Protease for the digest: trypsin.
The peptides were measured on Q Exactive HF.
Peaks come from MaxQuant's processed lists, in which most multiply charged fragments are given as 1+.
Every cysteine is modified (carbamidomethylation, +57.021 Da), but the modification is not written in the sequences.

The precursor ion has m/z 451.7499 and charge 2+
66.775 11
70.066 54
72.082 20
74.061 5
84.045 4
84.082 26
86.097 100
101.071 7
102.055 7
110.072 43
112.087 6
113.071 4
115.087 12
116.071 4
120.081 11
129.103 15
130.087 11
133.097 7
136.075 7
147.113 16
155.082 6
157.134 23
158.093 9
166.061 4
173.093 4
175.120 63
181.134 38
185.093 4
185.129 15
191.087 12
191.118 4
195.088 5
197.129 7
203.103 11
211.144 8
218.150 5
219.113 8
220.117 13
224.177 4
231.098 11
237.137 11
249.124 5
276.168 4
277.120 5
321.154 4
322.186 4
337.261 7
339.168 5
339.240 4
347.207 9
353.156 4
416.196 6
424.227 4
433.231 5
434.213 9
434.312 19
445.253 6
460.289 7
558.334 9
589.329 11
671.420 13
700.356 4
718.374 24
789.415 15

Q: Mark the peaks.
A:
immonium T: 74.06
immonium E-H2O: 84.05
immonium L/I: 86.10
immonium E: 102.06
immonium R-NH3: 112.09
a2+: 157.13
y1-NH3+: 158.09
y1+: 175.12
b2+: 185.13
y2+: 276.17
y3+: 347.21
y4+: 460.29
y5+: 589.33
y6-H2O+: 700.36
y6+: 718.37
y7+: 789.42

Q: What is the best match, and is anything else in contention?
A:
1) LAEELATR (0.99)